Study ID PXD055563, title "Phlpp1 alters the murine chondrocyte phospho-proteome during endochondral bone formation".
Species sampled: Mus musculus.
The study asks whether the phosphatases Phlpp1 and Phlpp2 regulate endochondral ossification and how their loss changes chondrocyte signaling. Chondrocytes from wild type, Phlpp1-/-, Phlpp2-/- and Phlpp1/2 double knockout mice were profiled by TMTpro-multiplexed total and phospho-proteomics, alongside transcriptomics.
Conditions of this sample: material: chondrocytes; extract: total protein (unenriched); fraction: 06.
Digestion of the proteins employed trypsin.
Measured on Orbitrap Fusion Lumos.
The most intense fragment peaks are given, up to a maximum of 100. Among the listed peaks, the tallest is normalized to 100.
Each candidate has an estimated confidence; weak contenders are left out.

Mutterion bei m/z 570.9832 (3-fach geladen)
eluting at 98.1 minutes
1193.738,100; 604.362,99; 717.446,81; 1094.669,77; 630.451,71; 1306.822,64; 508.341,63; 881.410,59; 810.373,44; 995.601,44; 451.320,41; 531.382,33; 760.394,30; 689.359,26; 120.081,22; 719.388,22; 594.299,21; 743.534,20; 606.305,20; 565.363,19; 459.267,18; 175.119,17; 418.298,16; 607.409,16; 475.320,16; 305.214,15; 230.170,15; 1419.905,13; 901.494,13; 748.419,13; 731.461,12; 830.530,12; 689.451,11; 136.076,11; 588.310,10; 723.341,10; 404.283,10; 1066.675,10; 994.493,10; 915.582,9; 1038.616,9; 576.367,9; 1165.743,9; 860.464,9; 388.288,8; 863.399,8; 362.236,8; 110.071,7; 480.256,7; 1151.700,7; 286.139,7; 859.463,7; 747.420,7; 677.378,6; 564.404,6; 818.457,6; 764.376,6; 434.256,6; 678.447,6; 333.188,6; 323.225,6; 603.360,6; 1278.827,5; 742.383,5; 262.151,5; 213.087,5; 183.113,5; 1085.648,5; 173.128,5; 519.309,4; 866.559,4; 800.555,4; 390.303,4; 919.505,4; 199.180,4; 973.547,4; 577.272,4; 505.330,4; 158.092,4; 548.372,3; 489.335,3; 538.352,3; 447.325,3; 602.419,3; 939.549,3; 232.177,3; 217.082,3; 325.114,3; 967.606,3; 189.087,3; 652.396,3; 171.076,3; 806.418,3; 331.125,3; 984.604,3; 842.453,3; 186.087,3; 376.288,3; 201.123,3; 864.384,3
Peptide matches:
- (+304.21)-GLELIASENFASR	very high
Modifications: a TMTpro tag on the N-terminus
Molecular formula: C69[13C]7H124N18[15N]2O24
Theoretical neutral mass: 1709.9273 Da
Intensity explained: 32%
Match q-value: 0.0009
From protein: Serine hydroxymethyltransferase, cytosolic (Shmt1, P50431)
Species: Mus musculus
Observed mass: 1709.928 Da
Order not shown by the fragments: none
Labelled peaks: 175.119 (y1 +R), 262.151 (y2 +S), 333.188 (y3 +A), 480.256 (y4 +F), 594.299 (y5 +N), 723.341 (y6 +E), 810.373 (y7 +S), 881.410 (y8 +A), 994.493 (y9 +I), 362.236 (b1 +(+304.21)-G), 475.320 (b2 +L), 604.362 (b3 +E), 717.446 (b4 +L), 830.530 (b5 +I), 158.092 (y1-NH3), 577.272 (y5-NH3), 863.399 (y8-H2O), 864.384 (y8-NH3), 447.325 (a2), 576.367 (a3), 689.451 (a4), 331.125 (internal SEN), 120.081 (imm. F), 305.214 (cleaved tag)